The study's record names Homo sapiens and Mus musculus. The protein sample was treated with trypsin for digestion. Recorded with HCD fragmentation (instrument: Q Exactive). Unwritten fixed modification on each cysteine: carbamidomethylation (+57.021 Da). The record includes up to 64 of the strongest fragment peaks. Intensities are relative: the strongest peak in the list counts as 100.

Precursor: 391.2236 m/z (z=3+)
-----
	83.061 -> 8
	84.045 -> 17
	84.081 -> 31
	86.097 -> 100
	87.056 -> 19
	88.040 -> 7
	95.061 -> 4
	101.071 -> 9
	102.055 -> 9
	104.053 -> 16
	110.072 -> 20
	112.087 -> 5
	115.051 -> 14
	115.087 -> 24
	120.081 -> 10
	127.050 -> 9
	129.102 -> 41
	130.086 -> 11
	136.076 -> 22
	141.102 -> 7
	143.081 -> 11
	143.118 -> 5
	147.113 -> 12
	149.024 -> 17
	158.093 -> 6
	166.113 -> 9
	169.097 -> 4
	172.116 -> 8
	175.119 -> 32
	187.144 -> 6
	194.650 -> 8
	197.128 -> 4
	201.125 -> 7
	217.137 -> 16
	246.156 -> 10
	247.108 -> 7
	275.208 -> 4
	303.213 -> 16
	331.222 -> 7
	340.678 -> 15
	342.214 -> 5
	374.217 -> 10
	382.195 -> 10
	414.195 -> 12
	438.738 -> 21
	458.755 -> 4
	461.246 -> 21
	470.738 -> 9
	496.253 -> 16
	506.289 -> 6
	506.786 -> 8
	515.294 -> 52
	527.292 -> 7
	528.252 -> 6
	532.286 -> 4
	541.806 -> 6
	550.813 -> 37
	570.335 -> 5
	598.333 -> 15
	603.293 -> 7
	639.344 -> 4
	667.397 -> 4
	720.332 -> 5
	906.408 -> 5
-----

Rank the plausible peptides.
  AALRGELSQAR (confidence 0.99)

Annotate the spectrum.
84.045 = E-H2O immonium; 86.097 = L/I immonium; 101.071 = Q immonium; 102.055 = E immonium; 112.087 = R-NH3 immonium; 115.087 = a2; 143.081 = b2; 158.093 = y1-NH3; 175.119 = y1; 246.156 = y2; 374.217 = y3; 458.755 = y8^2+; 461.246 = y4; 506.289 = y9-H2O^2+; 506.786 = y9-NH3^2+; 515.294 = y9^2+; 541.806 = y10-H2O^2+; 550.813 = y10^2+; 570.335 = a6; 598.333 = b6

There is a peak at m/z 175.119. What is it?
The ion y1 accounts for m/z 175.119: the last residue (R), charge 1+.

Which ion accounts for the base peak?
The ion observed at m/z 86.097 is L/I immonium. It represents the immonium ion of leucine or isoleucine.

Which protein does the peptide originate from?
Peripherin (PRPH, P41219, Homo sapiens), residues 123 to 133; number of other genes with the same peptide: 1.